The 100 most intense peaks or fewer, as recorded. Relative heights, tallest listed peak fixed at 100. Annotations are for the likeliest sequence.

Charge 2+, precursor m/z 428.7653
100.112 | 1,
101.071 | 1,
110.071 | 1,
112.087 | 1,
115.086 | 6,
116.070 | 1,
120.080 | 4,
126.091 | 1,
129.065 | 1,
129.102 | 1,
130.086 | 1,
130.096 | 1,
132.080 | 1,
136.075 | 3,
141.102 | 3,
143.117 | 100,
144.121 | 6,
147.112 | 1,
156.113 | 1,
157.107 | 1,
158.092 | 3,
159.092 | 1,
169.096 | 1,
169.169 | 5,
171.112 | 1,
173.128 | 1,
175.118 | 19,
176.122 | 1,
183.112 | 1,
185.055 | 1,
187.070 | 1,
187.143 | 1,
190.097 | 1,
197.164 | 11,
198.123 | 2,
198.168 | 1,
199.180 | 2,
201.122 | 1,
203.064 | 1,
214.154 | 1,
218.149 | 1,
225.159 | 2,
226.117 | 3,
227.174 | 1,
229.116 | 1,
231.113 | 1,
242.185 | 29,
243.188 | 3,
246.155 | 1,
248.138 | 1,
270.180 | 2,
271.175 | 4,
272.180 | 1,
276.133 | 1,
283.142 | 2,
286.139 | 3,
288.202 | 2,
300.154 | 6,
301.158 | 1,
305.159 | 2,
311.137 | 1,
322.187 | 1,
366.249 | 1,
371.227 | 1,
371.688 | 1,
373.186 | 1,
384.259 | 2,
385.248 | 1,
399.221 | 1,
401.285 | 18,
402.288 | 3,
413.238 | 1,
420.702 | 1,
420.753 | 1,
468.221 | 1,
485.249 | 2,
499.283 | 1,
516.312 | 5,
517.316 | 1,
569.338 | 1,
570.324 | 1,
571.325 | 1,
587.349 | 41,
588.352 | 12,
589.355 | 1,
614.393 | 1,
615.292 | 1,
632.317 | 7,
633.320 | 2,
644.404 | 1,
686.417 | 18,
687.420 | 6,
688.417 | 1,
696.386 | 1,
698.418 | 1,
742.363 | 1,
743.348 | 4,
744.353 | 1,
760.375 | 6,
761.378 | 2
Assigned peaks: y1 = 175.12, y2 = 288.20, y3 = 401.29, y4 = 516.31, y5 = 587.35, y6 = 686.42, b1 = 171.11, b2 = 270.18, y1-H2O = 157.11, y1-NH3 = 158.09, y2-NH3 = 271.18, y3-NH3 = 384.26, y4-NH3 = 499.28, y5-NH3 = 570.32, a1 = 143.12, a2 = 242.19, internal AD = 187.07, internal LI-CO = 199.18, internal DL-CO = 201.12, internal LI = 227.17, internal DL = 229.12, internal VAD = 286.14, internal ADL = 300.15, internal VADL = 399.22, internal ADLI = 413.24, imm(R-NH3) = 112.09, a1 M+1 = 144.12, y1 M+1 = 176.12, a2 M+1 = 243.19, y2-NH3 M+1 = 272.18, internal ADL M+1 = 301.16, y3 M+1 = 402.29, y4 M+1 = 517.32, y5-NH3 M+1 = 571.33, y5 M+1 = 588.35, y5 M+2 = 589.36, y6 M+1 = 687.42
Peptide: [+57.0215]-LVADLIR
Confidence: 85%
Error: -2.0 ppm
Explained intensity: 75%
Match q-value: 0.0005
Order taken from the database: none

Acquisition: The digestion used trypsin. The peptide ions were fragmented by HCD; the mass spectrometer was Q Exactive HF.